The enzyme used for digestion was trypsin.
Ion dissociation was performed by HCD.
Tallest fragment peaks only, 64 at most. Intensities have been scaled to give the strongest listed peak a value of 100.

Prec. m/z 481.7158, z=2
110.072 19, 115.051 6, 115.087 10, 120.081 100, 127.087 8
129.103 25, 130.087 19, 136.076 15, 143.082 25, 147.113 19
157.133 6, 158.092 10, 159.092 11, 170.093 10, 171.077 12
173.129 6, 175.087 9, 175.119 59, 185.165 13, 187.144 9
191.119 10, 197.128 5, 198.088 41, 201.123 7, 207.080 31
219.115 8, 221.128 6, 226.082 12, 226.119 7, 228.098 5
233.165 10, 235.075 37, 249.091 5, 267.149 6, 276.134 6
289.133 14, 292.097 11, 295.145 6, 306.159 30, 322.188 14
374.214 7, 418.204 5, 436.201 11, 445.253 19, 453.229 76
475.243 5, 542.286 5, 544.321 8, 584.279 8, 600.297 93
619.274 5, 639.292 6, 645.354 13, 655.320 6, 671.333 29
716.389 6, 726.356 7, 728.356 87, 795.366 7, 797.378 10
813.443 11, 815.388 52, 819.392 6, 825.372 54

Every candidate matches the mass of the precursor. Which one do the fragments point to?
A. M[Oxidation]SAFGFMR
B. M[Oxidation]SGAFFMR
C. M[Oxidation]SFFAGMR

Final answer: B, M[Oxidation]SGAFFMR.

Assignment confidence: 99%
Peak annotations:
- imm F, 120.081
- y1-NH3, 158.092
- b2-CH4SO, 171.077
- y1, 175.119
- internal-AF-CO, 191.119
- a2, 207.080
- internal-AF, 219.115
- b3-CH4SO, 228.098
- b2, 235.075
- internal-FF-CO, 267.149
- internal-GAF, 276.134
- y2-NH3, 289.133
- b3, 292.097
- internal-FF, 295.145
- y2, 306.159
- y3-NH3, 436.201
- y3, 453.229
- y4, 600.297
- y5, 671.333
- y6, 728.356
- y7-H2O, 797.378
- y7, 815.388